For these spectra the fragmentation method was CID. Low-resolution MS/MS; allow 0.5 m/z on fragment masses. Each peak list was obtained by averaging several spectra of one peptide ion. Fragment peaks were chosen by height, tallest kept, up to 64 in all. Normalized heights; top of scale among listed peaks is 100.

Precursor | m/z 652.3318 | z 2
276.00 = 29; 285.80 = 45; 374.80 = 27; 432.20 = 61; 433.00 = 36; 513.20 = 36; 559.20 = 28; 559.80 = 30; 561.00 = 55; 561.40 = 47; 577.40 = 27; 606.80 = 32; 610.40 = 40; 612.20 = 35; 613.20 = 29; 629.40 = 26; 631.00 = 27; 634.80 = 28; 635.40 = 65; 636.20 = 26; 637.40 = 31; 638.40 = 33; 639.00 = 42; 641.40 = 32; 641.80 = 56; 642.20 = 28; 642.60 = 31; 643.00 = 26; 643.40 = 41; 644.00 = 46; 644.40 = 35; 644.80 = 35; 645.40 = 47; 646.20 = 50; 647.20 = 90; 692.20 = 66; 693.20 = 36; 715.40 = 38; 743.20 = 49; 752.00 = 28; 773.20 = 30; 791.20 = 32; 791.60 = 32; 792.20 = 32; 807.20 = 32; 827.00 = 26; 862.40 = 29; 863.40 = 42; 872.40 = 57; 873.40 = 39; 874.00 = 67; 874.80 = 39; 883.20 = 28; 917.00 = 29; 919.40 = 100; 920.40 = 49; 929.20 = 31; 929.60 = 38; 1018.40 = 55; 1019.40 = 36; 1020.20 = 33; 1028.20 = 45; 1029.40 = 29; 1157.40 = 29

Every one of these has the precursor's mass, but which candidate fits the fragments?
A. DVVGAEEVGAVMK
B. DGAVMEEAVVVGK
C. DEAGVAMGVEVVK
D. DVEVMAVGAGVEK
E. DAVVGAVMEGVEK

The answer is E, DAVVGAVMEGVEK. b and y ions matched to peaks: 3 for A, 1 for B, 1 for C, 8 for D and 18 for E.

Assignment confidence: 0.99
Annotation: y(2) 276.00 | y(4) 432.20 | b(6) 513.20 | y(11)²⁺ 559.20 | y(5) 561.00 | b(7) 612.20 | prec-H2O²⁺ 643.40 | y(6) 692.20 | y(6)+i 693.20 | b(8) 743.20 | y(7) 791.20 | y(8) 862.40 | b(9) 872.40 | b(9)+i 873.40 | y(9) 919.40 | y(9)+i 920.40 | b(10) 929.20 | y(10) 1018.40 | y(10)+i 1019.40 | b(12) 1157.40